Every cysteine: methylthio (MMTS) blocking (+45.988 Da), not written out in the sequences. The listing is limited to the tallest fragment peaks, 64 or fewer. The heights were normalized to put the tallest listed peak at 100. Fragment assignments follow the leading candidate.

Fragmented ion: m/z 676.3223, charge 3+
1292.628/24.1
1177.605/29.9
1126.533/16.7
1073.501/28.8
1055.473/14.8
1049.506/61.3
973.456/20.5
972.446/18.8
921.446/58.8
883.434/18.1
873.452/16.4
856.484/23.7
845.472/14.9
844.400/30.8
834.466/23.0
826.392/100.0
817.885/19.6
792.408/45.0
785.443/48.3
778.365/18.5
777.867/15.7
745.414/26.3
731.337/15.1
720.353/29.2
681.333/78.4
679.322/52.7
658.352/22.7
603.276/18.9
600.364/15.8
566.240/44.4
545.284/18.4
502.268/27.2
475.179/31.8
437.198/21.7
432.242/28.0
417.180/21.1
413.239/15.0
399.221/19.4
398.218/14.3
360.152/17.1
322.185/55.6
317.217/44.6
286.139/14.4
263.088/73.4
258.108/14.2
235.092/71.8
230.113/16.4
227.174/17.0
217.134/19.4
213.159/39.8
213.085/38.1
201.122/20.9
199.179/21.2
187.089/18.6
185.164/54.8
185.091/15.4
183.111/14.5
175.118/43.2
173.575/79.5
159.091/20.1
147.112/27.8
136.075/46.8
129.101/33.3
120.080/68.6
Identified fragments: 175.118 = y1 +R; 437.198 = y3 +CI; 566.240 = y4 +E; 679.322 = y5 +L; 792.408 = y6 +L; 921.446 = y7 +E; 1049.506 = y8 +Q; 1177.605 = y9 +K; 1292.628 = y10 +D; 720.353 = y11^2 +F; 777.867 = y12^2 +D; 826.392 = y13^2 +P; 263.088 = b2 +LC; 817.885 = y13-NH3^2; 235.092 = a2; 360.152 = internal-PDF; 475.179 = internal-PDFD; 603.276 = internal-PDFDK; 731.337 = internal-PDFDKQ; 120.080 = Imm-F; 778.365 = y12^2+i
Candidate peptides:
- LCLPDFDKQELLECIR: 99%
Modifications: only the fixed ones
Calculated monoisotopic mass: 2025.9396 Da
Precursor mass error: +2.7 ppm
Cleavages seen: 13 of 15
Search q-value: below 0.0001
Precursor neutral mass: 2025.945 Da
Residues the ladder does not order: L1-C2, C14-I15

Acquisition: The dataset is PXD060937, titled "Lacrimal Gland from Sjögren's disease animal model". organism=Mus musculus. Recorded for this sample: material: lacrimal gland; strain: NOR/LtJ (NOD-derived); health: Sjögren's disease model (dry eye); time: 38 weeks of age; extract: urea lysate, S-Trap tryptic digest. The protease used was trypsin. Instrument and fragmentation method: Orbitrap Fusion ETD, HCD.